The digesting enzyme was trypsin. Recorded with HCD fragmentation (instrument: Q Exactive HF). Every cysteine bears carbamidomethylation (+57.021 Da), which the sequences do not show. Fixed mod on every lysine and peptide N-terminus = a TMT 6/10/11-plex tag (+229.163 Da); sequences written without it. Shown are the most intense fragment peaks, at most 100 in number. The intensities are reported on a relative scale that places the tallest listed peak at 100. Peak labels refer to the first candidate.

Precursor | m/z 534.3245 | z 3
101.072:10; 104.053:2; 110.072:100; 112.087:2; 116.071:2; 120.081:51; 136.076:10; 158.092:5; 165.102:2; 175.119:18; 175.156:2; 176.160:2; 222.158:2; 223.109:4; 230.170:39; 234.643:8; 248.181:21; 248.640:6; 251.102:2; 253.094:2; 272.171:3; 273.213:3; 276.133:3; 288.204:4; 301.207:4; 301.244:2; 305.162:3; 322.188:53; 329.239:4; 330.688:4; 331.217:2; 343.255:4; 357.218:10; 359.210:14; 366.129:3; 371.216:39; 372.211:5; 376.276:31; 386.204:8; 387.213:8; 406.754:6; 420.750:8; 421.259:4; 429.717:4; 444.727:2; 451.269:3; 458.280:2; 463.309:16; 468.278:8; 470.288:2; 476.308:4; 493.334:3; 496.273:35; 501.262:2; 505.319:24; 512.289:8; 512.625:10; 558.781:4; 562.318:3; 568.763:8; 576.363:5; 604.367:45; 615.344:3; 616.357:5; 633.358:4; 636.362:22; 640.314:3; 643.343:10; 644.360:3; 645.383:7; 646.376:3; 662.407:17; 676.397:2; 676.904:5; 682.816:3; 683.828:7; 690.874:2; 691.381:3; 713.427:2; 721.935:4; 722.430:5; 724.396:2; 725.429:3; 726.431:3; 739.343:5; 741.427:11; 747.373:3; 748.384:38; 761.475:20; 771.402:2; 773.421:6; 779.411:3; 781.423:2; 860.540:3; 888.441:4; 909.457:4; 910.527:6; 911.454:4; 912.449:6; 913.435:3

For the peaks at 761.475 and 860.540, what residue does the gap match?
They sit 99.065 apart, and that matches valine (V) (residue mass 99.068).

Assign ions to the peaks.
101.072 → immonium Q
110.072 → immonium H
120.081 → immonium F
230.170 → tag ion
301.244 → a1
329.239 → b1
371.216 → b4^2
376.276 → y1
386.204 → internal VQAS
420.750 → b5^2
463.309 → y2
470.288 → b6^2
476.308 → b2
604.367 → b3
645.383 → y4-NH3
662.407 → y4
713.427 → a4
724.396 → b4-NH3
741.427 → b4
761.475 → y5
860.540 → y6

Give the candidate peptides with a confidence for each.
  VFQHVVQASK (prob. 0.99)

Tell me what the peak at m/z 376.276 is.
At m/z 376.276: y1, corresponding to the last residue (K), charge 1+.

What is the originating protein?
Plasminogen activator inhibitor 1 (Serpine1, P20961), residues 42 to 51.